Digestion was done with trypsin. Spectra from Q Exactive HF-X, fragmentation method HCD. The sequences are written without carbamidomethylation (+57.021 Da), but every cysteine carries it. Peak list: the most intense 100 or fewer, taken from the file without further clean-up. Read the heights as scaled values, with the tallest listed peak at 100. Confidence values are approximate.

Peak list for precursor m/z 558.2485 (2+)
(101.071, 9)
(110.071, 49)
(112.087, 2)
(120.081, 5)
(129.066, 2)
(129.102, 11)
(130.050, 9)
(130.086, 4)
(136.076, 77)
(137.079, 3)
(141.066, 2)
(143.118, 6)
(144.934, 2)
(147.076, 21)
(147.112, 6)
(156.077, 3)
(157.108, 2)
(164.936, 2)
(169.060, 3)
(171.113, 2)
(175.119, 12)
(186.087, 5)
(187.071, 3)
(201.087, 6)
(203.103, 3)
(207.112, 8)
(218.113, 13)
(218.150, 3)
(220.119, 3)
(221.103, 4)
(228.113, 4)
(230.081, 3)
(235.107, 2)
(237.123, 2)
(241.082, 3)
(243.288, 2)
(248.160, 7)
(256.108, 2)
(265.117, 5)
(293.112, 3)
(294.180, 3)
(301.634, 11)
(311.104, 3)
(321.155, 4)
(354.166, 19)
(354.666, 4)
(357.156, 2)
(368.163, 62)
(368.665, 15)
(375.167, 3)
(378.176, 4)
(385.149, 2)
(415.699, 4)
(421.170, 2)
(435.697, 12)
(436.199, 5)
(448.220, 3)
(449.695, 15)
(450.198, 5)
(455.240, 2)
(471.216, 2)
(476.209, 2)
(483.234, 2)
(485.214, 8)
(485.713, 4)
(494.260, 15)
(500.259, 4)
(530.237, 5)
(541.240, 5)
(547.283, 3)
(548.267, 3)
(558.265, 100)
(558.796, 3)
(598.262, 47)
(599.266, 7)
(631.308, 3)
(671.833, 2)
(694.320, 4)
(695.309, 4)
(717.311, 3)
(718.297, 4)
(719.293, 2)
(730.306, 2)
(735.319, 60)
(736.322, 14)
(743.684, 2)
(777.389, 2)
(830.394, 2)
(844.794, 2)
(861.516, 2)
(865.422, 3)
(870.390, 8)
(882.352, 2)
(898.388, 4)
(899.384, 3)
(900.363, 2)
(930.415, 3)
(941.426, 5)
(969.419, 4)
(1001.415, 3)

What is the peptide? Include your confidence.
RYYDHYAQ
Confidence: very likely
Other possibilities: none

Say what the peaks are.
147.076 -> y1 +Q | 218.113 -> y2 +A | 483.234 -> b3 +RYY | 598.262 -> b4 +D | 735.319 -> b5 +H | 368.163 -> b5++ | 898.388 -> b6 +Y | 449.695 -> b6++ | 969.419 -> b7 +A | 485.214 -> b7++ | 129.066 -> y1-H2O | 130.050 -> y1-NH3 | 201.087 -> y2-NH3 | 717.311 -> b5-H2O | 718.297 -> b5-NH3 | 476.209 -> b7-H2O++ | 455.240 -> a3 | 870.390 -> a6 | 941.426 -> a7 | 207.112 -> int YA-CO | 235.107 -> int YA | 101.071 -> Imm-Q | 110.071 -> Imm-H | 112.087 -> Imm-R-NH3 | 136.076 -> Imm-Y | 137.079 -> Imm-Y isotope | 368.665 -> b5++ isotope | 450.198 -> b6++ isotope | 485.713 -> b7++ isotope | 599.266 -> b4 isotope | 719.293 -> b5-NH3 isotope | 736.322 -> b5 isotope | 899.384 -> b6 isotope